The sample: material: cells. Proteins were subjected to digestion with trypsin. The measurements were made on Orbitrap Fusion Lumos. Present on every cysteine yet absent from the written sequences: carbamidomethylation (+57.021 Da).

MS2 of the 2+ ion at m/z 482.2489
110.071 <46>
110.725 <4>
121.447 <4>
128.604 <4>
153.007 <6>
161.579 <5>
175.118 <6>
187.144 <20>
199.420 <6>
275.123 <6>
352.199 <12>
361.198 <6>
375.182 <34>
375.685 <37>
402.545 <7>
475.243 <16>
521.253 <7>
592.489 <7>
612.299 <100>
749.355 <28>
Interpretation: TLHHNWR 0.99
Modifications: none | Formula: C43H62N16O10 | Precursor error: -0.2 ppm | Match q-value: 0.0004 | Precursor neutral mass: 962.483 Da | Order not shown by the fragments: T1-L2
Fragment annotation:
110.071 <46> = imm. H
110.725 <4> = ?
121.447 <4> = ?
128.604 <4> = ?
153.007 <6> = ?
161.579 <5> = ?
175.118 <6> = y1
187.144 <20> = a2
199.420 <6> = ?
275.123 <6> = int(HH)
352.199 <12> = b3
361.198 <6> = y2
375.182 <34> = y5 2+
375.685 <37> = ?
402.545 <7> = ?
475.243 <16> = y3
521.253 <7> = ?
592.489 <7> = ?
612.299 <100> = y4
749.355 <28> = y5